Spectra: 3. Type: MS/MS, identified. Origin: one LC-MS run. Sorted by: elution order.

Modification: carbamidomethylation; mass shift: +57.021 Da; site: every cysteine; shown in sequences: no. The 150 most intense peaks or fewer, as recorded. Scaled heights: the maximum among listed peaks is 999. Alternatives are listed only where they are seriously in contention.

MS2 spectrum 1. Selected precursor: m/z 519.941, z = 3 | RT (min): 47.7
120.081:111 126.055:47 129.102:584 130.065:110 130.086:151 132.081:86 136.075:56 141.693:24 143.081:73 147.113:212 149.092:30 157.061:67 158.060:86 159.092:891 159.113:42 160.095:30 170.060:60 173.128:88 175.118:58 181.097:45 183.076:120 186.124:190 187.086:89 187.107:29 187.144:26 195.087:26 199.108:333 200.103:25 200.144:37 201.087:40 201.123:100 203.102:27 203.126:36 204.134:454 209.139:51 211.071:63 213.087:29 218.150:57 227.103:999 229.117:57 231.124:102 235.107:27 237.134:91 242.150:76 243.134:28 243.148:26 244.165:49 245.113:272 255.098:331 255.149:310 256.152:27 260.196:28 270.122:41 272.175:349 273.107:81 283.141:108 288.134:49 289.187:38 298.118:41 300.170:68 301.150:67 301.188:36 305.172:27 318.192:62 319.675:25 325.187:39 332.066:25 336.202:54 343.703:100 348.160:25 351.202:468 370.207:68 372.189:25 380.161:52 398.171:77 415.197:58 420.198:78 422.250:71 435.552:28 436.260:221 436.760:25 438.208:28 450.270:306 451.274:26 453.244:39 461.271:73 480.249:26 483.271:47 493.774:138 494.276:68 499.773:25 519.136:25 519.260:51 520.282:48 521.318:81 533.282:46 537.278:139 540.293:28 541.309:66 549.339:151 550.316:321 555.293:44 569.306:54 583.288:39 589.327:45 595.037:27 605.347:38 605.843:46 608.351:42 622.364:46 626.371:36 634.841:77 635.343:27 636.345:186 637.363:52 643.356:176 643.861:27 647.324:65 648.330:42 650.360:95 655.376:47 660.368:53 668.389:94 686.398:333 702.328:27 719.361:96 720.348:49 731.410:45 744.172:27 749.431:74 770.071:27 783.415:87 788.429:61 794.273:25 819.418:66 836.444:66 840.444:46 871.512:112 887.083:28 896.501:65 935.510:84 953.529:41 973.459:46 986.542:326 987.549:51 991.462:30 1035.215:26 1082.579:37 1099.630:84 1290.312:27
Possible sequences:
- [+42.0106]-TEWLDGKHVVFGK, very high, 99%
Modified residues: acetylation on the N-terminus | Theoretical neutral mass: 1556.7987 Da
Ion assignments: 147.113 = y(1) | 204.134 = y(2) | 351.202 = y(3) | 450.270 = y(4) | 549.339 = y(5) | 686.398 = y(6) | 343.703 = y(6)(2+) | 871.512 = y(8) | 436.260 = y(8)(2+) | 986.542 = y(9) | 493.774 = y(9)(2+) | 1099.630 = y(10) | 550.316 = y(10)(2+) | 643.356 = y(11)(2+) | 273.107 = b(2) | 129.102 = y(1)-H2O | 130.086 = y(1)-NH3 | 186.124 = y(2)-H2O | 187.107 = y(2)-NH3 | 541.309 = y(10)-H2O(2+) | 634.841 = y(11)-NH3(2+) | 255.098 = b(2)-H2O | 991.462 = b(8)-H2O | 245.113 = a(2) | 201.123 = internal LD-CO | 209.139 = internal HV-CO | 229.117 = internal LD | 237.134 = internal HV | 272.175 = internal WL-CO | 300.170 = internal WL | 301.150 = internal DGK | 336.202 = internal HVV | 415.197 = internal WLD | 422.250 = internal GKHV | 438.208 = internal DGKH | 483.271 = internal HVVF | 120.081 = F immonium | 159.092 = W immonium | 160.095 = W immonium+i | 436.760 = y(8)(2+)+i | 451.274 = y(4)+i | 494.276 = y(9)(2+)+i | 635.343 = y(11)-NH3(2+)+i | 643.861 = y(11)(2+)+i | 987.549 = y(9)+i

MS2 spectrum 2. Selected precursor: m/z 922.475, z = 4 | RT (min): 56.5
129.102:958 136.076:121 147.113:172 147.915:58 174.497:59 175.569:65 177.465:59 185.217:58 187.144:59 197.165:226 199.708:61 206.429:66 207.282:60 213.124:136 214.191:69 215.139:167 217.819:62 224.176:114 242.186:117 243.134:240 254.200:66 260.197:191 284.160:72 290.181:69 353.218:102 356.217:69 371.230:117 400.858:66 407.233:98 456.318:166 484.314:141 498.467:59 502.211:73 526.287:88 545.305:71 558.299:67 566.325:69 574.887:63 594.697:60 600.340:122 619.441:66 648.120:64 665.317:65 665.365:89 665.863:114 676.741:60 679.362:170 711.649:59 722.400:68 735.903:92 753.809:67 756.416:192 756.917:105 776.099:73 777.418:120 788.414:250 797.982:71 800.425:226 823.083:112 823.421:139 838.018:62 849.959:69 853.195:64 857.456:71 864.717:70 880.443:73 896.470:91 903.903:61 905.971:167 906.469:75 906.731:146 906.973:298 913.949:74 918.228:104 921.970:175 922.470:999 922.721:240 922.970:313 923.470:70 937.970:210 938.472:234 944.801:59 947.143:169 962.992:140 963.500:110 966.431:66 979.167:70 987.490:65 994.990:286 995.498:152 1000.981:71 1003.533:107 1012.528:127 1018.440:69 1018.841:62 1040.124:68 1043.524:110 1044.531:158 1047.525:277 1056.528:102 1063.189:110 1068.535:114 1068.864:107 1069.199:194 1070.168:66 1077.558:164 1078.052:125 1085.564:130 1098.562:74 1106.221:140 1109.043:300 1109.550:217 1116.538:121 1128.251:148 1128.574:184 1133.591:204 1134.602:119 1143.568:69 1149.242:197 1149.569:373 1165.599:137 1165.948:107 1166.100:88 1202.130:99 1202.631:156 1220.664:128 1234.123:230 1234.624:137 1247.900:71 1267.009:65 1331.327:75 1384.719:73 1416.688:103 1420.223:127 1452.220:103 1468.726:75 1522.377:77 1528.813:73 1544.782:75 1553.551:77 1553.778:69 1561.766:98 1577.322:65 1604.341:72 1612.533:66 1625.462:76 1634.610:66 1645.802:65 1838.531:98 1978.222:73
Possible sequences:
- KIEISTIASNYHLEVNPSDAGNSDRVVIQEM[+15.9949]LK, high, 90%
Modified residues: oxidation on M31 | Theoretical neutral mass: 3685.8621 Da
Ion assignments: 147.113 = y(1) | 260.197 = y(2) | 407.233 = y(3) | 777.418 = y(6) | 566.325 = y(9)(2+) | 788.414 = y(14)(2+) | 937.970 = y(17)(2+) | 994.990 = y(18)(2+) | 1044.531 = y(19)(2+) | 1109.043 = y(20)(2+) | 1165.599 = y(21)(2+) | 1234.123 = y(22)(2+) | 823.083 = y(22)(3+) | 1068.535 = y(29)(3+) | 1106.221 = y(30)(3+) | 1149.242 = y(31)(3+) | 242.186 = b(2) | 371.230 = b(3) | 484.314 = b(4) | 1220.664 = b(11) | 679.362 = b(12)(2+) | 735.903 = b(13)(2+) | 800.425 = b(14)(2+) | 849.959 = b(15)(2+) | 906.973 = b(16)(2+) | 1056.528 = b(19)(2+) | 129.102 = y(1)-H2O | 600.340 = y(5)-CH4SO | 756.416 = y(14)-CH4SO(2+) | 880.443 = y(16)-H2O(2+) | 905.971 = y(17)-CH4SO(2+) | 962.992 = y(18)-CH4SO(2+) | 1012.528 = y(19)-CH4SO(2+) | 1133.591 = y(21)-CH4SO(2+) | 224.176 = b(2)-H2O | 353.218 = b(3)-H2O | 1047.525 = b(19)-H2O(2+) | 214.191 = a(2) | 456.318 = a(4) | 906.469 = p-CH4SO(4+) | 918.228 = p-NH3(4+) | 922.470 = p(4+) | 187.144 = internal TI-CO | 215.139 = internal TI | 243.134 = internal IE | 356.217 = internal IEI | 136.076 = Y immonium | 756.917 = y(14)-CH4SO(2+)+i | 823.421 = y(22)(3+)+i | 922.721 = p(4+)+i | 922.970 = p(4+)+2i | 938.472 = y(17)(2+)+i | 963.500 = y(18)-CH4SO(2+)+i | 995.498 = y(18)(2+)+i | 1068.864 = y(29)(3+)+i | 1069.199 = y(29)(3+)+2i | 1109.550 = y(20)(2+)+i | 1149.569 = y(31)(3+)+i | 1166.100 = y(21)(2+)+i | 1234.624 = y(22)(2+)+i

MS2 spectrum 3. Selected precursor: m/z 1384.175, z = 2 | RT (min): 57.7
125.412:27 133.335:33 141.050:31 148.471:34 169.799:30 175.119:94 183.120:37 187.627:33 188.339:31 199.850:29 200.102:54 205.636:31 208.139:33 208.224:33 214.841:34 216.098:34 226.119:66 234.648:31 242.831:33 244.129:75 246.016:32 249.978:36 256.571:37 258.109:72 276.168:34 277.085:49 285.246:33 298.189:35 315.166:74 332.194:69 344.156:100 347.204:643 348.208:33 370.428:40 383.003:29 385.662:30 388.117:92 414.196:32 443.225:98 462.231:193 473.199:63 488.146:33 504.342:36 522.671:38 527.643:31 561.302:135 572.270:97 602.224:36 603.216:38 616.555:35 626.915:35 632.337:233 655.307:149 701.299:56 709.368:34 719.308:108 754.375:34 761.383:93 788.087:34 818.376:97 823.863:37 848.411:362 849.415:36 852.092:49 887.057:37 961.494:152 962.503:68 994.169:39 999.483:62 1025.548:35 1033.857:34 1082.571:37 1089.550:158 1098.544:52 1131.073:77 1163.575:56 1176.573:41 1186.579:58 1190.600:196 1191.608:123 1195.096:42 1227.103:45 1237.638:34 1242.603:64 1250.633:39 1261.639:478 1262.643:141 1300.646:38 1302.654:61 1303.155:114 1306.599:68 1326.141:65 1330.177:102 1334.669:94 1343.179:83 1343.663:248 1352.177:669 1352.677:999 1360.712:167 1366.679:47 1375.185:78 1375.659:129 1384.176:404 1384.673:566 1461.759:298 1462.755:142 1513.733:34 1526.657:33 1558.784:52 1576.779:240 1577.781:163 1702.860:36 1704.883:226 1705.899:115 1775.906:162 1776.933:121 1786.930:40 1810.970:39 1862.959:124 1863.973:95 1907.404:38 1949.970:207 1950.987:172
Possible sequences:
- VSGAQEM[+15.9949]VSSAKDTVATQLSEAVDATR, very high, 99%
Modified residues: oxidation on M7 | Theoretical neutral mass: 2766.3342 Da
Ion assignments: 175.119 = y(1) | 276.168 = y(2) | 347.204 = y(3) | 462.231 = y(4) | 561.302 = y(5) | 632.337 = y(6) | 761.383 = y(7) | 848.411 = y(8) | 961.494 = y(9) | 1089.550 = y(10) | 1190.600 = y(11) | 1261.639 = y(12) | 1360.712 = y(13) | 1461.759 = y(14) | 1576.779 = y(15) | 1704.883 = y(16) | 1775.906 = y(17) | 1862.959 = y(18) | 1949.970 = y(19) | 1098.544 = y(21)(2+) | 1227.103 = y(23)(2+) | 244.129 = b(3) | 315.166 = b(4) | 443.225 = b(5) | 572.270 = b(6) | 719.308 = b(7) | 818.376 = b(8) | 1306.599 = b(13) | 1343.663 = y(13)-NH3 | 1558.784 = y(15)-H2O | 1195.096 = y(23)-CH4SO(2+) | 1326.141 = y(26)-NH3(2+) | 226.119 = b(3)-H2O | 655.307 = b(7)-CH4SO | 701.299 = b(7)-H2O | 754.375 = b(8)-CH4SO | 1242.603 = b(13)-CH4SO | 1352.177 = p-CH4SO(2+) | 1375.185 = p-H2O(2+) | 1375.659 = p-NH3(2+) | 1384.176 = p(2+) | 200.102 = internal AQ | 216.098 = internal SGA | 258.109 = internal QE | 277.085 = internal EM[+15.9949] | 344.156 = internal SGAQ | 348.208 = y(3)+i | 849.415 = y(8)+i | 962.503 = y(9)+i | 1191.608 = y(11)+i | 1262.643 = y(12)+i | 1352.677 = p-CH4SO(2+)+i | 1384.673 = p(2+)+i | 1462.755 = y(14)+i | 1577.781 = y(15)+i | 1705.899 = y(16)+i | 1863.973 = y(18)+i | 1950.987 = y(19)+i

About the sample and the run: Material from Homo sapiens was analysed. Sample details: clinical group: histologically normal; time: fetal; material: ovary; extract: basic reversed-phase peptide fractionation; method: basic reversed-phase fractionation, LTQ Orbitrap Elite; fraction: 18. The digest was prepared with trypsin. Fragment ions were generated by HCD.